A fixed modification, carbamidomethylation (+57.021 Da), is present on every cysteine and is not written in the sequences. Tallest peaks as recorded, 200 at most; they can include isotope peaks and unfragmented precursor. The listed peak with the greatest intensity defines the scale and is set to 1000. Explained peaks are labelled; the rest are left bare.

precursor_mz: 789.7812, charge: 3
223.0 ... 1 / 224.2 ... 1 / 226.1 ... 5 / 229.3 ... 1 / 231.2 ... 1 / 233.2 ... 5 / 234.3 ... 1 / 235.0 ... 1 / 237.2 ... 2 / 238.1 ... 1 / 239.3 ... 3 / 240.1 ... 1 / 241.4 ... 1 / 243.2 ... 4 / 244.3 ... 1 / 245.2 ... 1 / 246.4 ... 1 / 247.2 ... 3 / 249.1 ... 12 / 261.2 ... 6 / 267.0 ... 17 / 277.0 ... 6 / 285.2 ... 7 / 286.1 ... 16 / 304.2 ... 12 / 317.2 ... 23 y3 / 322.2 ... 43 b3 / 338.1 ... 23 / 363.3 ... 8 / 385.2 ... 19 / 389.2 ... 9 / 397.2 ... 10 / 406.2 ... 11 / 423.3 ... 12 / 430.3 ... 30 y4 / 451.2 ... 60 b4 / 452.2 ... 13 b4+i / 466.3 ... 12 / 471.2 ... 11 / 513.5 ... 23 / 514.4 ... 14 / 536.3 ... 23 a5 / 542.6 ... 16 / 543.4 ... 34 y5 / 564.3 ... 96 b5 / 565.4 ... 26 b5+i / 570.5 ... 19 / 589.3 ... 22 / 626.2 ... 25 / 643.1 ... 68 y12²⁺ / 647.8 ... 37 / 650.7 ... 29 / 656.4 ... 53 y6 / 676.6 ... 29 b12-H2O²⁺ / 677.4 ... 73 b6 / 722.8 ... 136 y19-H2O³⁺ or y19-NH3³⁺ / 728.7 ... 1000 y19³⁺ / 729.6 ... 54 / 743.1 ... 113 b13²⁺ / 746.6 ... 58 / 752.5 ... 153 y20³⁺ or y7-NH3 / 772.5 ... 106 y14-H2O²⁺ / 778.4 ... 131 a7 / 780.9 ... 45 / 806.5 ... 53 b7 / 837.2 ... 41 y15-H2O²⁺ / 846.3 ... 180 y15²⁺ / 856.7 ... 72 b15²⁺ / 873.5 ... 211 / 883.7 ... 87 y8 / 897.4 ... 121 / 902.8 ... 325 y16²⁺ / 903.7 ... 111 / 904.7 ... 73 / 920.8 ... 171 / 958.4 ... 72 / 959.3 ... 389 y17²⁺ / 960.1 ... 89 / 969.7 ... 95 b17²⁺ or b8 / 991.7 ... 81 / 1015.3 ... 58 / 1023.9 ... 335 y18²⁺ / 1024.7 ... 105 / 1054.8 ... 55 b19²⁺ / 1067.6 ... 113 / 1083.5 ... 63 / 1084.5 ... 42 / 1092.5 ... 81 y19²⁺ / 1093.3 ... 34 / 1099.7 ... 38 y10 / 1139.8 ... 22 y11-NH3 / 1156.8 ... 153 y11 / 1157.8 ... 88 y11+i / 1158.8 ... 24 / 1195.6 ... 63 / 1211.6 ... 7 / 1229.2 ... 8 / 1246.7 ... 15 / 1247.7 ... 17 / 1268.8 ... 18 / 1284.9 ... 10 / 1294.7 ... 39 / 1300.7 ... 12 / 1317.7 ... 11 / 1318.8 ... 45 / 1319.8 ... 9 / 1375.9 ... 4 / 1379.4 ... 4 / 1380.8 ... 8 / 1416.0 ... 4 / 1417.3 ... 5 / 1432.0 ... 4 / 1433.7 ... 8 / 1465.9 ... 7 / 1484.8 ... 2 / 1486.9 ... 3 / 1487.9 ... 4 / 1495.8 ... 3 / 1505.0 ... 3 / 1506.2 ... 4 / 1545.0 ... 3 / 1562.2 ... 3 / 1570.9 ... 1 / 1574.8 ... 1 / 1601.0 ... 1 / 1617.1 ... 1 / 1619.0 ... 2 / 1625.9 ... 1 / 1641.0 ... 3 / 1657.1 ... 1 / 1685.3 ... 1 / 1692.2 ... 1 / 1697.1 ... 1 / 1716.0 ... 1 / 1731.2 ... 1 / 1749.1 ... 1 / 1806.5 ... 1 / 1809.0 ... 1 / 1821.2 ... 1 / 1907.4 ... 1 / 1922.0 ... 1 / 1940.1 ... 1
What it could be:
- IAHEILEYNKGTDNLILLGIK: 0.99
PTMs: none
Mass error: +0.3 ppm

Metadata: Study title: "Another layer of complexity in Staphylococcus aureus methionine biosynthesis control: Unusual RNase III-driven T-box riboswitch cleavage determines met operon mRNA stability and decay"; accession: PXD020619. Taxonomy: Staphylococcus aureus subsp. aureus str. Newman. The sample: strain: Newman; material: cells; medium: chemically defined medium without methionine; treatment: methionine addition after methionine deprivation; dose: 10 mM methionine. The proteins had been digested by trypsin. Fragment tolerance: 0.5 m/z.